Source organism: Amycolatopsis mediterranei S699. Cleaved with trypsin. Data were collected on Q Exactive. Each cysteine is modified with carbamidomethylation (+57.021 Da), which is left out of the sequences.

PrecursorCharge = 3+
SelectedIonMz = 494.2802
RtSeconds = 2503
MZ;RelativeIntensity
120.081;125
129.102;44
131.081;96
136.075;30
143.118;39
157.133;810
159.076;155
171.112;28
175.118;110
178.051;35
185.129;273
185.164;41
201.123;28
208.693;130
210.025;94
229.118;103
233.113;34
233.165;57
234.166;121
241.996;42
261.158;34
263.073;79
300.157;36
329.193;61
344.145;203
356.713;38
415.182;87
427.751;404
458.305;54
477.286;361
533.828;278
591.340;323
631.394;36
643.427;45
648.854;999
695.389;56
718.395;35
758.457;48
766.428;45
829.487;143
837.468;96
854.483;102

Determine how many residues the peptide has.
The peptide has 15 residues.

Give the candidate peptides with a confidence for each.
- ALDDLVAAGGLRPGR | secure

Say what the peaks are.
648.854 (y13++) | 157.133 (a2) | 427.751 (y9++) | 477.286 (y10++) | 591.340 (y12++) | 533.828 (y11++) | 185.129 (b2) | 344.145 (internal LDD) | 175.118 (y1) | 229.118 (internal LD) | 837.468 (y9-NH3) | 415.182 (b4) | 329.193 (y3) | 695.389 (y7-NH3) | 766.428 (y8-NH3) | 143.118 (internal VA-CO) | 356.713 (y7++) | 300.157 (b3) | 171.112 (internal VA) | 201.123 (internal LD-CO)

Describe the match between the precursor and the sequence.
The theoretical value, m/z 494.2792, yields a relative error of +2.0 ppm.

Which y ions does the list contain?
y1, y3, y7, y9, y10, y11, y12 and y13.